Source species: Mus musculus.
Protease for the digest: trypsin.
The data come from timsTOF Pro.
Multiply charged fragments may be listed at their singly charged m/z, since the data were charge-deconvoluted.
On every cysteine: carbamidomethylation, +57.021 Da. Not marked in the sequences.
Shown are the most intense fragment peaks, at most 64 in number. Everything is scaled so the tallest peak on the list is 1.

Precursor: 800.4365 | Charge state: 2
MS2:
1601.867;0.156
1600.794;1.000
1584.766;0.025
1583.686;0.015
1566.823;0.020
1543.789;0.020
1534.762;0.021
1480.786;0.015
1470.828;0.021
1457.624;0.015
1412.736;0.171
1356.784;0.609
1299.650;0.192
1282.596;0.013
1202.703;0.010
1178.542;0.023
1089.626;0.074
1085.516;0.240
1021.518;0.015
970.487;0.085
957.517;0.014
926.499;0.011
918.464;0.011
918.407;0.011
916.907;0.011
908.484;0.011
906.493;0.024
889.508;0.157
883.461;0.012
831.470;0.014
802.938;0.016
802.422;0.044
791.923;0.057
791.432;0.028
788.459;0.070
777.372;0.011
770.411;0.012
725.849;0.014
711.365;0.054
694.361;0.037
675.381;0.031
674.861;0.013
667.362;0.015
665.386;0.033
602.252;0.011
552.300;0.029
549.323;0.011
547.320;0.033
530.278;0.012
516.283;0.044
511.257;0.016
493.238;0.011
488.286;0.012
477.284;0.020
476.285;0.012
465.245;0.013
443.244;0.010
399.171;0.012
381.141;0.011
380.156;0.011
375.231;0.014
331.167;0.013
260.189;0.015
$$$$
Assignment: ENPGLK[Lactyl]TIQATLSR (fair)
Neutral mass: 1598.858 Da
Matched peaks:
mz,ion
1356.78,y12
889.51,y8
1089.63,y9
788.46,y7
791.92,precursor-NH3(2+)
711.37,b6
547.32,y5
675.38,y6
791.43,precursor-H2O(2+)
1470.83,y13
511.26,b5
375.23,y3
476.29,y4
908.48,b8-NH3
493.24,b5-H2O
381.14,b4-NH3
380.16,b4-H2O
1202.70,y10